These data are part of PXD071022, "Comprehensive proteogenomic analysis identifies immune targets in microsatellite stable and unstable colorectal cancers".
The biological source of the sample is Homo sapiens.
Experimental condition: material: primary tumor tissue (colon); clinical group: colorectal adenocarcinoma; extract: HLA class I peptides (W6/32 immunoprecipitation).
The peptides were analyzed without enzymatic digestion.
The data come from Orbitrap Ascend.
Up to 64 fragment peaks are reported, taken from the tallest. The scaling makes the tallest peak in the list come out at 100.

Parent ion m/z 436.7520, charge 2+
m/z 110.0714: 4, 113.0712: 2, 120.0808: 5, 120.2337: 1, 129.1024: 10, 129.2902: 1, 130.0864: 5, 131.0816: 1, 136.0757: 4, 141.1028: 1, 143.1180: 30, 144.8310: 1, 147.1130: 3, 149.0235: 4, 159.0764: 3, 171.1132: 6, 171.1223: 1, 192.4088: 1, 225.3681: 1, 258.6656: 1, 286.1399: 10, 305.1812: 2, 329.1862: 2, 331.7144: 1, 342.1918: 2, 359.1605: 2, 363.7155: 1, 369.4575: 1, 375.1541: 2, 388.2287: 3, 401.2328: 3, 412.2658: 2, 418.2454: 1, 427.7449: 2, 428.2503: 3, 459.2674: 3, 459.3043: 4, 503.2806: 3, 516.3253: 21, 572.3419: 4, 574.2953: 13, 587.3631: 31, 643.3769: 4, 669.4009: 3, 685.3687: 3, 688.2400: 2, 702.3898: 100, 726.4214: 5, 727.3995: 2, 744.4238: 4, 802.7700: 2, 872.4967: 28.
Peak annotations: 702.3898 is y7, 587.3631 is y6, 143.1180 is a2, 872.4967 is precursor, 516.3253 is y5, 286.1399 is b3, 129.1024 is y1-H2O, 171.1132 is b2, 130.0864 is y1-NH3, 459.3043 is y4, 685.3687 is y7-NH3, 401.2328 is y8^2, 147.1130 is y1, 427.7449 is precursor-H2O^2, 258.6656 is y5^2
Rank 1: AVDAGGVRK [0.99]
Modifications: none
Molecular formula: C36H65N13O12
Monoisotopic mass: 871.4876 Da
Share of listed intensity explained: 73%
Cleavages seen: 6 of 8
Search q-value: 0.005
Source protein: Probable E3 ubiquitin-protein ligase HERC4 (HERC4, Q5GLZ8)
Protein's organism: Homo sapiens
Measured neutral mass: 871.489 Da
Residues the ladder does not order: G6-R8